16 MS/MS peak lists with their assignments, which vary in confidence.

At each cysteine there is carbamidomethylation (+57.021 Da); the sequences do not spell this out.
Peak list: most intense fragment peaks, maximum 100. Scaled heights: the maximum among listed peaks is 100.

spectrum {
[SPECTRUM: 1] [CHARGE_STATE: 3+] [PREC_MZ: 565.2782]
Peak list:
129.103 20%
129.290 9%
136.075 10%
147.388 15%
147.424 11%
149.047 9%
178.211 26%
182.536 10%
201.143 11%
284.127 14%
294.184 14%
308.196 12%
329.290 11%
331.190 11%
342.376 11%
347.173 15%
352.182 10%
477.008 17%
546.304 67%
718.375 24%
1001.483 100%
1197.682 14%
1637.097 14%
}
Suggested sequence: HTPPLM[Oxidation]PGESLDQQK
Assignment confidence: 0.60
Runners-up: something else - 0.40
Fragment ions:
y6: 718.38
y9: 1001.48
b5: 546.30
b6^2: 347.17
y1-H2O: 129.10
internal-PPL: 308.20

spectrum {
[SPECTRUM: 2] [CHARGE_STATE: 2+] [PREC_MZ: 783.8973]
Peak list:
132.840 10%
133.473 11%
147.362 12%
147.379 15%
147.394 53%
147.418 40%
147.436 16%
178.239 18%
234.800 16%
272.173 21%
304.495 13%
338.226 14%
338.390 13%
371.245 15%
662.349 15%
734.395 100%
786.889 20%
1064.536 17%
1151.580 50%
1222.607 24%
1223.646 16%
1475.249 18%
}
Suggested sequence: ASSVASTTQPHEVPR
Assignment confidence: 0.90
Chemical formula: C65H107N21O24; Taxon: Trichoplusia ni
Fragment ions:
y2: 272.17
y3: 371.25
y6: 734.40
y9: 1064.54
y10: 1151.58
y11: 1222.61

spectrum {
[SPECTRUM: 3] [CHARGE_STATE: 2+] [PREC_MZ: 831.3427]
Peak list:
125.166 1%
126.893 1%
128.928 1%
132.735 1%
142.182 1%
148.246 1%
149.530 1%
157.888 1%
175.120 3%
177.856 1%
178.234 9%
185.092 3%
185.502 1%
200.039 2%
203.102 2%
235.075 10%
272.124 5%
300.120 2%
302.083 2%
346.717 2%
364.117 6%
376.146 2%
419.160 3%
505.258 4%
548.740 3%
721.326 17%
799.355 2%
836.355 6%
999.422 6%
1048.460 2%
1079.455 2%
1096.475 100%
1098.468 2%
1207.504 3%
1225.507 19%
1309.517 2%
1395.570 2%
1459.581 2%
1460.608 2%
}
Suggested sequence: TTSM[Oxidation]EPYDSEQMAR
Assignment confidence: 0.99
Chemical formula: C66H104N18O28S2
Fragment ions:
y1: 175.12
y4: 505.26
y6: 721.33
y7: 836.36
y8: 999.42
y9: 1096.48
y9^2: 548.74
y10: 1225.51
y12: 1459.58
b2: 203.10
y9-NH3: 1079.46
y10-H2O: 1207.50
b2-H2O: 185.09
b3-H2O: 272.12
b4-H2O: 419.16
internal-SM[Oxidation]: 235.08
internal-SM[Oxidation]E: 364.12

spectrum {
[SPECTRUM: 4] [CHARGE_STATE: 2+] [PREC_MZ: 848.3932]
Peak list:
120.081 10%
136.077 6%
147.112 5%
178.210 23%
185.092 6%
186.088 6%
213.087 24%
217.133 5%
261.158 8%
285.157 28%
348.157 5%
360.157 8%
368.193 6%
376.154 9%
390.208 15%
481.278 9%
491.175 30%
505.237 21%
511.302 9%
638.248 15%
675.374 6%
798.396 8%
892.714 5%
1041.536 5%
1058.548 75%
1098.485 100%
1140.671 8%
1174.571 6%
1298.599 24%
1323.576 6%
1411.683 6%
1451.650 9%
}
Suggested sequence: FPDYDPWTYHINK
Assignment confidence: 0.99
Chemical formula: C82H106N18O22
Fragment ions:
y1: 147.11
y2: 261.16
y4: 511.30
y8: 1058.55
y11: 1451.65
b3: 360.16
b5: 638.25
a2: 217.13
internal-PDY: 376.15
internal-PWTYHI: 798.40
F immonium: 120.08
Y immonium: 136.08

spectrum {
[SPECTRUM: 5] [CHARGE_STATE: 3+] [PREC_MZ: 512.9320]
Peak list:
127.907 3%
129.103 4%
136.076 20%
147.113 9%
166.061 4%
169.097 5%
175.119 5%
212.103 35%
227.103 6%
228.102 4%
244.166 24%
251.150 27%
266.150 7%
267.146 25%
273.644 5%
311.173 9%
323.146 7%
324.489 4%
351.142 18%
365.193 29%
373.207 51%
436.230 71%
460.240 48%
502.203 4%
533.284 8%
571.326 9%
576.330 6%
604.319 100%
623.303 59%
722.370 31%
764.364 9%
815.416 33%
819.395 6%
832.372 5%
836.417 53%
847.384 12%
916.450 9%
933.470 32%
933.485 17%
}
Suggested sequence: IHNAPAPNVYSPEK
Assignment confidence: 0.99
Chemical formula: C69H105N19O21; Taxon: Trichoplusia ni
Fragment ions:
y1: 147.11
y3: 373.21
y4: 460.24
y5: 623.30
y6: 722.37
y7: 836.42
y8: 933.47
b2: 251.15
b3: 365.19
b4: 436.23
b5: 533.28
b5^2: 267.15
b6: 604.32
b8: 815.42
y1-H2O: 129.10
y7-NH3: 819.40
y8-NH3: 916.45
internal-AP: 169.10
internal-PN: 212.10
internal-PE: 227.10
internal-PAP: 266.15
internal-PNV: 311.17
internal-HNA: 323.15
Y immonium: 136.08

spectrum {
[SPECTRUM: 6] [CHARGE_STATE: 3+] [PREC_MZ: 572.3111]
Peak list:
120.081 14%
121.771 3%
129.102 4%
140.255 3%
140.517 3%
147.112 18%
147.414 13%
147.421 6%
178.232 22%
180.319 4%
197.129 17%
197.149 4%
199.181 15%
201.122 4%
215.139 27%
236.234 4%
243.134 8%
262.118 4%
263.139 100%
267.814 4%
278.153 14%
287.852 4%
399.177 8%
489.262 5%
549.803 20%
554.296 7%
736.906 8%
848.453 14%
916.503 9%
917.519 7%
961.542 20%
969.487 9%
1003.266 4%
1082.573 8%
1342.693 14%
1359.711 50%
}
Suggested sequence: ELIFNHLTENIIMK
Assignment confidence: 0.99
Chemical formula: C78H127N19O22S; Taxon: Trichoplusia ni
Fragment ions:
y1: 147.11
y2: 278.15
y7: 848.45
y8: 961.54
y9^2: 549.80
y11: 1359.71
y12^2: 736.91
b2: 243.13
y1-H2O: 129.10
y11-NH3: 1342.69
a2: 215.14
internal-FN: 262.12
internal-FNH: 399.18
F immonium: 120.08

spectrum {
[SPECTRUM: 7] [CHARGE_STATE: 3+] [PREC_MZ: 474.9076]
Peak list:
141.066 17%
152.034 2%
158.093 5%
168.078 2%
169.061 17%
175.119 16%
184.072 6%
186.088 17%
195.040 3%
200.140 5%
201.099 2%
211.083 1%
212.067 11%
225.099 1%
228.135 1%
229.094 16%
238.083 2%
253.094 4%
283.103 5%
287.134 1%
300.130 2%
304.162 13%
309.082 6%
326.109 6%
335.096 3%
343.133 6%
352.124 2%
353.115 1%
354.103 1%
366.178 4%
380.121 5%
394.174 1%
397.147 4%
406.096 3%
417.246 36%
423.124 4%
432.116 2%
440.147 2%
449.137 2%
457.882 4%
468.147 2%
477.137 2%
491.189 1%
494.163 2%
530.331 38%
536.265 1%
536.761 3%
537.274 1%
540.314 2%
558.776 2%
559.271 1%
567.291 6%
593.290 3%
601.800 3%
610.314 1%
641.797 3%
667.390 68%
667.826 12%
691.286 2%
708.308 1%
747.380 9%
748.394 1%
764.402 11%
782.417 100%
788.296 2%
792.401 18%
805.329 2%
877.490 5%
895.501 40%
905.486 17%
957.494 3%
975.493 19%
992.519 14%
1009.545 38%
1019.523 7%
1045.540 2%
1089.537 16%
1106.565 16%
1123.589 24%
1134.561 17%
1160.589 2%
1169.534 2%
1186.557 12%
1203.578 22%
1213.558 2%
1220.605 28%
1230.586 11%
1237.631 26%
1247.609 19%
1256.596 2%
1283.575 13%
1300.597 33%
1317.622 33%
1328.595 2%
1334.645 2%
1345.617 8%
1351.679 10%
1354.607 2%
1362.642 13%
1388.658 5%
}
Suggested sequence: ANNNNIDHLLER
Assignment confidence: 0.99
Chemical formula: C58H95N21O21
Fragment ions:
y1: 175.12
y2: 304.16
y3: 417.25
y4: 530.33
y5: 667.39
y6: 782.42
y7: 895.50
y8: 1009.55
y9: 1123.59
y10: 1237.63
y11: 1351.68
b2: 186.09
b3: 300.13
y2-NH3: 287.13
y6-H2O: 764.40
y7-H2O: 877.49
y8-NH3: 992.52
y9-NH3: 1106.57
y10-NH3: 1220.61
y10-H2O^2: 610.31
y11-NH3: 1334.65
y11-NH3^2: 667.83
b2-H2O: 168.08
b2-NH3: 169.06
b3-NH3: 283.10
b4-NH3: 397.15
b11-H2O: 1230.59
a2: 158.09
internal-NI-CO: 200.14
internal-NN-CO: 201.10
internal-DH-CO: 225.10
internal-NI: 228.14
internal-NN: 229.09
internal-DH: 253.09
internal-IDH: 366.18

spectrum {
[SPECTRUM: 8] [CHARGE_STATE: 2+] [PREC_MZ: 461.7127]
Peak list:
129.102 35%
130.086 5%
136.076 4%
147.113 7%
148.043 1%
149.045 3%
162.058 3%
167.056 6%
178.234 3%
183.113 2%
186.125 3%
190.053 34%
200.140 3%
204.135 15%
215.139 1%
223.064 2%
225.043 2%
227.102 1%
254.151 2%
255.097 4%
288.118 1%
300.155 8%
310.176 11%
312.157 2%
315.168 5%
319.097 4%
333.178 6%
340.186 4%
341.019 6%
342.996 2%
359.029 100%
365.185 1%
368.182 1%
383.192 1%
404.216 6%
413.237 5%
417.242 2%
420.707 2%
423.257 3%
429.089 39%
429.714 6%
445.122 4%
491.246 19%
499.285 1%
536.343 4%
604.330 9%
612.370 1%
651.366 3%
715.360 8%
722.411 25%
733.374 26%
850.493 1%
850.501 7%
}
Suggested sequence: [Acetyl]-M[Oxidation]ELSAEGK
Assignment confidence: 0.99
Chemical formula: C37H63N9O16S
Fragment ions:
y1: 147.11
y2: 204.14
y3: 333.18
y4: 404.22
y5: 491.25
y6: 604.33
y7: 733.37
b1: 190.05
b2: 319.10
y1-H2O: 129.10
y1-NH3: 130.09
y2-H2O: 186.13
y3-H2O: 315.17
y7-H2O: 715.36
b2-CH4SO: 255.10
b3-CH4SO: 368.18
a1: 162.06
p-CH4SO^2: 429.71
internal-SAE: 288.12

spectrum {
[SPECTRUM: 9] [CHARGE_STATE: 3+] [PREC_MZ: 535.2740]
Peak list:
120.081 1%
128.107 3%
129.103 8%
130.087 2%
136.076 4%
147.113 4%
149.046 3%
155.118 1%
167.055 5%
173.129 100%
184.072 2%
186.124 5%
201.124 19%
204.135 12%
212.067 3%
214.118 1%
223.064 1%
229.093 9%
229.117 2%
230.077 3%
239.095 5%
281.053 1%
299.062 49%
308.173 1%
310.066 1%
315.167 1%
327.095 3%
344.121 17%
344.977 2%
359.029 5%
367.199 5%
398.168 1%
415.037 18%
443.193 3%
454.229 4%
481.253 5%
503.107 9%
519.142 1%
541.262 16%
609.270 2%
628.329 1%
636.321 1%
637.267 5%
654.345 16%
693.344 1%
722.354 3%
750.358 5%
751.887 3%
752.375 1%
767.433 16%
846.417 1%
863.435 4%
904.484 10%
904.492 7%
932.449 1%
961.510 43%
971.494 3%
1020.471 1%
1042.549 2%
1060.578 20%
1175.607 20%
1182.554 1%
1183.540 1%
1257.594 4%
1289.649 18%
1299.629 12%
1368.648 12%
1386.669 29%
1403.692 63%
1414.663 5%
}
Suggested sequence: TVNNDVGHLLSSYGK
Assignment confidence: 0.99
Chemical formula: C69H110N20O24; Taxon: Trichoplusia ni
Fragment ions:
y1: 147.11
y2: 204.14
y3: 367.20
y4: 454.23
y5: 541.26
y6: 654.35
y7: 767.43
y8: 904.49
y9: 961.51
y9^2: 481.25
y10: 1060.58
y11: 1175.61
y12: 1289.65
y13: 1403.69
y14^2: 751.89
b2: 201.12
b3: 315.17
y1-H2O: 129.10
y1-NH3: 130.09
y2-H2O: 186.12
y12-H2O^2: 636.32
y13-NH3: 1386.67
y13-H2O^2: 693.34
b9-H2O: 932.45
a2: 173.13
internal-VN: 214.12
internal-NN: 229.09
internal-ND: 230.08
internal-GHL: 308.17
internal-NND: 344.12
Y immonium: 136.08

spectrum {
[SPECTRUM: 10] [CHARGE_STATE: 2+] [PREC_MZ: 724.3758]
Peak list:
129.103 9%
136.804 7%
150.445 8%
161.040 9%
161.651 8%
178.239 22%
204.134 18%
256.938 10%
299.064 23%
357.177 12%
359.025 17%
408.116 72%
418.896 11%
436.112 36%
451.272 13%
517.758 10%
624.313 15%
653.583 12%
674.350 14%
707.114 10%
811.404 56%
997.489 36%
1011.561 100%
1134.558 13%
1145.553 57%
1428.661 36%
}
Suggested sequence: SLIHWHAGQDVGK
Assignment confidence: 0.99
Chemical formula: C65H98N20O18; Taxon: Trichoplusia ni
Fragment ions:
y2: 204.13
y7: 674.35
y8: 811.40
y9: 997.49
y10: 1134.56
y11^2: 624.31
b4: 451.27
b10: 1145.55
y1-H2O: 129.10

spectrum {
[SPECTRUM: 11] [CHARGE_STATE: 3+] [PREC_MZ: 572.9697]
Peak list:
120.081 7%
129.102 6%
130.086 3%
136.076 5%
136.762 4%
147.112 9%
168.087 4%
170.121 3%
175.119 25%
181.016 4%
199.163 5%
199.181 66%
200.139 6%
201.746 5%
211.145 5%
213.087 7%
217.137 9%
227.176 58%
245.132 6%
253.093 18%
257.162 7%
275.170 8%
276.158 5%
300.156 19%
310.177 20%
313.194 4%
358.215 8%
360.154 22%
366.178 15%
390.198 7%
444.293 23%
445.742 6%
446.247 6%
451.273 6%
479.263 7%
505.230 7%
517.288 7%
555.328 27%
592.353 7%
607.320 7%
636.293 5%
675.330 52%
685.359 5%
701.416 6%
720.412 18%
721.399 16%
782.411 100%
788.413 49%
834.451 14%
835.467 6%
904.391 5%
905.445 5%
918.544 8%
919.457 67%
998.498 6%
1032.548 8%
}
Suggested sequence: LLDHLQNTPDFLYK
Assignment confidence: 0.99
Chemical formula: C80H121N19O23; Taxon: Trichoplusia ni
Fragment ions:
y1: 147.11
y2: 310.18
y5: 685.36
y6: 782.41
b2: 227.18
b4: 479.26
b5: 592.35
b6: 720.41
b7: 834.45
b9: 1032.55
y1-H2O: 129.10
y1-NH3: 130.09
a2: 199.18
internal-PDF: 360.15
internal-LDH: 366.18
F immonium: 120.08
Y immonium: 136.08

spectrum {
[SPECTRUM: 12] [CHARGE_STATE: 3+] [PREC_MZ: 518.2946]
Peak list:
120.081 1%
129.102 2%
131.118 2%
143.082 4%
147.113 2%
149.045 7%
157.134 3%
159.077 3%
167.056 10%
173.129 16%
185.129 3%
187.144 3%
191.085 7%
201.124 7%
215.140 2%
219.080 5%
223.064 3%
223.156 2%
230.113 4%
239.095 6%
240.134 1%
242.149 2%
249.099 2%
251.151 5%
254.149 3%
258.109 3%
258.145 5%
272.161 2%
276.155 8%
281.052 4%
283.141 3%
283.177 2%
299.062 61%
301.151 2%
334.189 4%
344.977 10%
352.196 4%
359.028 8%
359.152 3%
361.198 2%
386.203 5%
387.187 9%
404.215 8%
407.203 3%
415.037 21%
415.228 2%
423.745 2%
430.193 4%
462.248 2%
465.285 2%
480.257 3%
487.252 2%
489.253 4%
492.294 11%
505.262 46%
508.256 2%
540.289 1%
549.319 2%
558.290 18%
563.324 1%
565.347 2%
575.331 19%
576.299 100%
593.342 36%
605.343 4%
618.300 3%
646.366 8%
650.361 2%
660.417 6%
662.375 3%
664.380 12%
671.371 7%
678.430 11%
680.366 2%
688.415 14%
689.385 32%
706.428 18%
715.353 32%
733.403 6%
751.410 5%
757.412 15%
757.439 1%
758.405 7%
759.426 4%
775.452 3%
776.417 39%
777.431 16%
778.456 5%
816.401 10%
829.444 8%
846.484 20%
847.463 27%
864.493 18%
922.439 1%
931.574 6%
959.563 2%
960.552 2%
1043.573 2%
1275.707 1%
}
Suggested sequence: LQHLTIASLATQEK
Assignment confidence: 0.99
Chemical formula: C68H117N19O22; Taxon: Trichoplusia ni
Fragment ions:
y1: 147.11
y2: 276.16
y3: 404.22
y4: 505.26
y5: 576.30
y6: 689.39
y7: 776.42
y8: 847.46
b2: 242.15
b4: 492.29
b5: 593.34
b6: 706.43
b8: 864.49
b11^2: 575.33
y1-H2O: 129.10
y2-H2O: 258.15
y3-H2O: 386.20
y3-NH3: 387.19
y4-H2O: 487.25
y5-H2O: 558.29
y6-H2O: 671.37
y7-H2O: 758.41
y8-H2O: 829.44
y8-H2O^2: 415.23
y10-H2O: 1043.57
b3-H2O: 361.20
b6-H2O: 688.42
b8-H2O: 846.48
b8-H2O^2: 423.75
b9-H2O: 959.56
a5: 565.35
a6: 678.43
internal-IA-CO: 157.13
internal-AS: 159.08
internal-SL-CO: 173.13
internal-IA: 185.13
internal-LT-CO: 187.14
internal-SL: 201.12
internal-LT: 215.14
internal-HL-CO: 223.16
internal-TQ: 230.11
internal-HL: 251.15
internal-IAS-H2O: 254.15
internal-QE: 258.11
internal-IAS: 272.16
internal-ATQ-H2O: 283.14
internal-ATQ: 301.15
internal-HLT-H2O: 334.19
internal-HLT: 352.20
internal-ATQE: 430.19
internal-HLTI: 465.29
internal-QHLT: 480.26

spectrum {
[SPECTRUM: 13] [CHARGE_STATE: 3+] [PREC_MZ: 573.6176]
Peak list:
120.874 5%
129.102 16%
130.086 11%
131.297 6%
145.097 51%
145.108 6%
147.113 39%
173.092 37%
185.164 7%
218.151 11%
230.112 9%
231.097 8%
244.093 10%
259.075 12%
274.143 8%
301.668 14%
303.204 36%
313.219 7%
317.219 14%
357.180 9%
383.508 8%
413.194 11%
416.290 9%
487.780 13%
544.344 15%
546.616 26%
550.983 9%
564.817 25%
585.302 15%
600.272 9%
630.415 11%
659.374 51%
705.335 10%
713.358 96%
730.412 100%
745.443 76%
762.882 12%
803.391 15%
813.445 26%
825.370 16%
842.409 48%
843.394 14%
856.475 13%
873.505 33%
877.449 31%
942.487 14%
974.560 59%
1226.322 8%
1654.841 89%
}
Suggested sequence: IERDAQEM[Oxidation]ADQLGVK
Assignment confidence: 0.99
Chemical formula: C70H119N21O27S
Fragment ions:
y1: 147.11
y3: 303.20
y4: 416.29
y5: 544.34
y6: 659.37
y7: 730.41
y8: 877.45
y14^2: 803.39
b5: 585.30
b6: 713.36
b6^2: 357.18
b7: 842.41
y1-H2O: 129.10
y1-NH3: 130.09
y8-CH4SO: 813.45
y9-CH4SO: 942.49
b7-NH3: 825.37
b7-NH3^2: 413.19
internal-DQ: 244.09

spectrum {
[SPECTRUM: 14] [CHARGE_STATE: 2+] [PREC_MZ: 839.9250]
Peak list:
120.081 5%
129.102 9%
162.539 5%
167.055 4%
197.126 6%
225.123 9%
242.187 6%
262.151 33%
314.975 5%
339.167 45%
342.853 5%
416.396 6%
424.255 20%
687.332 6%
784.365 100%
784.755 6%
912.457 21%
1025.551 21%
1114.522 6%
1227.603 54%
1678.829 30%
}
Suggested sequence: [Gln->pyro-Glu]-QINISDLKPFYDSR
Assignment confidence: 0.99
Chemical formula: C76H115N19O24
Fragment ions:
y2: 262.15
y6: 784.37
y7: 912.46
y8: 1025.55
y10: 1227.60
b2: 225.12
b3: 339.17
a2: 197.13
internal-LK: 242.19
F immonium: 120.08

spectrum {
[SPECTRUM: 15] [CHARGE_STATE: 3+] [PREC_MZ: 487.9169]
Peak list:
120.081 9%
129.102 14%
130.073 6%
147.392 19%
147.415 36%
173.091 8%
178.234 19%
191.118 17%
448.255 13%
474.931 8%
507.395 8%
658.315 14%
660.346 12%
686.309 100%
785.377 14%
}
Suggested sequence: TDRPSEVQTAMVK
Assignment confidence: 0.90
Chemical formula: C60H104N18O22S
Fragment ions:
y4: 448.26
b6: 686.31
b7: 785.38
b12^2: 658.32
y1-H2O: 129.10
y6-NH3: 660.35
internal-TA: 173.09

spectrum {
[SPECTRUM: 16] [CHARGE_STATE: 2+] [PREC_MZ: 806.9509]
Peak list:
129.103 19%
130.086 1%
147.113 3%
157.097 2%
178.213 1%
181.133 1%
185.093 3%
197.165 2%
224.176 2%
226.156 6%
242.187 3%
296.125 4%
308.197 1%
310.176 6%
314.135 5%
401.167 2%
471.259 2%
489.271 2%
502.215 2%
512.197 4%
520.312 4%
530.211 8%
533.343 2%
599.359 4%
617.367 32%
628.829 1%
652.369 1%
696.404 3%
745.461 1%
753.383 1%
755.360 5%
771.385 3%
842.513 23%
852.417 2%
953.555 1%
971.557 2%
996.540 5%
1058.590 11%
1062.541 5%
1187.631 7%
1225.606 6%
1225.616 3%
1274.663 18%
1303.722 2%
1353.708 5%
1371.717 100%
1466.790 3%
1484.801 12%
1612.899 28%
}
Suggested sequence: KLPSESEPKPPLYK
Assignment confidence: 0.99
Chemical formula: C75H121N17O22
Fragment ions:
y1: 147.11
y2: 310.18
y4: 520.31
y5: 617.37
y6: 745.46
y7: 842.51
y8: 971.56
y9: 1058.59
y10: 1187.63
y11: 1274.66
y12: 1371.72
y13: 1484.80
b2: 242.19
b7: 771.39
b9: 996.54
b12: 1303.72
b12^2: 652.37
b13: 1466.79
y1-H2O: 129.10
y1-NH3: 130.09
y11-H2O^2: 628.83
y12-H2O: 1353.71
b2-H2O: 224.18
b7-H2O: 753.38
p: 1612.90
internal-PS-CO: 157.10
internal-PS: 185.09
internal-PK: 226.16
internal-PSE-H2O: 296.13
internal-PPL: 308.20
internal-PSE: 314.14
internal-PSES: 401.17
internal-PPLY: 471.26
internal-PSESE: 530.21
internal-PKPPL: 533.34
internal-PKPPLY: 696.40

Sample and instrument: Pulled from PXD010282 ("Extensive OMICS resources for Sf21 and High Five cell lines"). The study covers Spodoptera frugiperda and Trichoplusia ni. Proteolysis: trypsin. Charge deconvolution was applied to those fragments whose charge was readable.